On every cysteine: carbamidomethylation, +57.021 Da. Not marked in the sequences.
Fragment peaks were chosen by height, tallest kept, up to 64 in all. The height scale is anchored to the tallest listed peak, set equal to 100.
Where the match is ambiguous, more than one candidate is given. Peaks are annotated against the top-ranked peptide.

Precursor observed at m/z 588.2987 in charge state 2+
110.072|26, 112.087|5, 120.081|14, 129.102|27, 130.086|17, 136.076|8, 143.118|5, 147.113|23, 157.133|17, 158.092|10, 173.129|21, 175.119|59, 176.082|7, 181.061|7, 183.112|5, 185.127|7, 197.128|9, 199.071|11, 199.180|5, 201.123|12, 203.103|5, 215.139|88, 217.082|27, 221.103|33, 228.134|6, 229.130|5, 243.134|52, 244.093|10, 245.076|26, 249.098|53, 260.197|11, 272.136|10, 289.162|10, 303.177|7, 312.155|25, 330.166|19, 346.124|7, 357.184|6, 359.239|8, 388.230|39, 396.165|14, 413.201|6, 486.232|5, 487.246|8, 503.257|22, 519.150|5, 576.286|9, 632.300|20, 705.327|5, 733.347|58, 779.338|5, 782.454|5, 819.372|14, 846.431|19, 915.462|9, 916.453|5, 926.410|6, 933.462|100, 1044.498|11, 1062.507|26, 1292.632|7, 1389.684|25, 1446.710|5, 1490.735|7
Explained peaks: 175.119 = y1 +R | 289.162 = y2 +N | 388.230 = y3 +V | 503.257 = y4 +D | 632.300 = y5 +E | 733.347 = y6 +T | 846.431 = y7 +L | 933.462 = y8 +S | 1062.507 = y9 +E | 243.134 = b2 +IE | 330.166 = b3 +S | 158.092 = y1-17 | 272.136 = y2-17 | 486.232 = y4-17 | 1044.498 = y9-18 | 312.155 = b3-18 | 215.139 = a2 | 173.129 = internal SL-28 | 183.112 = internal SL-18 | 199.071 = internal ES-18 | 201.123 = internal SL | 217.082 = internal ES | 245.076 = internal ED | 346.124 = internal TED | 112.087 = Imm-R-17
Likeliest peptide: IESLTEDVNR (confident)
Elemental formula: C48H82N14O20
Error: -0.1 ppm
Cleavages seen: 9 of 9
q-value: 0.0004
Neutral mass: 1174.583 Da
Order not fixed by the main ion series: none

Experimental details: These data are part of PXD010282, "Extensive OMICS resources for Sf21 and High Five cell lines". Species in the dataset: Spodoptera frugiperda and Trichoplusia ni. Recorded for this sample: strain: Sf21; material: cells; extract: tryptic peptides, high pH reversed-phase prefractionated; method: MaxQuant Andromeda peak list, HCD FTMS. Cleavage enzyme: trypsin. Fragment peaks have been charge-reduced to 1+ wherever their charge could be determined.